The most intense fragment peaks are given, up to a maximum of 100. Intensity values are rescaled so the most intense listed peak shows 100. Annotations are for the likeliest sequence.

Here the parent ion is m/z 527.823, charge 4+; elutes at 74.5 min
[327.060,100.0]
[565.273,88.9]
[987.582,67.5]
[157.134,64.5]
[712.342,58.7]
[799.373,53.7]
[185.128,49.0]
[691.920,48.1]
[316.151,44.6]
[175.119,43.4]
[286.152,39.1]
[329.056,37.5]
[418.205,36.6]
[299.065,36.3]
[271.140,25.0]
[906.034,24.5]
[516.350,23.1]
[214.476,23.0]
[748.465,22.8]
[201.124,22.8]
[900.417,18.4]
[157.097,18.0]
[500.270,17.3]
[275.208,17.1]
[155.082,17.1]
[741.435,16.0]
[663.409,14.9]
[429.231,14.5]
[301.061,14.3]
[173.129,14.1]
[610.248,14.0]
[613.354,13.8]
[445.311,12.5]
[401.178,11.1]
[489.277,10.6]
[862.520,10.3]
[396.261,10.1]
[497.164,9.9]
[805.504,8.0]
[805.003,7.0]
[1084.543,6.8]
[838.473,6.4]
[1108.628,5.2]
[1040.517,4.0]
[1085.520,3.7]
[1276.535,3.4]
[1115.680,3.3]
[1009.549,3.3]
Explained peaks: 157.13: a(2); 185.13: b(2); 275.21: y(2); 316.15: int(LSD); 396.26: int(GPLK); 429.23: int(LSDL); 445.31: y(4); 500.27: b(5); 516.35: y(5); 613.35: b(6); 663.41: y(13)^2; 691.92: y(14)^2; 748.47: y(15)^2; 805.00: y(16)^2; 805.50: y(16)^2+i; 862.52: y(17)^2; 906.03: y(18)^2; 987.58: y(10); 1115.68: y(11)
Best match: LALSDLLGPLKPSSSLAAVKK
Confidence in the match: 0.99
Formula: C96H170N24O28 | Monoisotopic mass: 2107.2616 Da | Matched intensity: 39% | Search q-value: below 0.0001 | Protein match: U3 small nucleolar RNA-associated protein 14 homolog A (Utp14a, Q640M1) | Position in protein: 85-105 | Protein's organism: Mus musculus | Observed mass: 2107.263 Da | Order not shown by the fragments: L1-A2, P9-L10, P12-L16, A18-V19

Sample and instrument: Material from Mus musculus was analysed. Experimental condition: material: nuclear extract; extract: GFP-trap immunoprecipitate. Digestion enzyme: trypsin. Tandem mass spectra were obtained on Q Exactive HF-X by means of HCD fragmentation.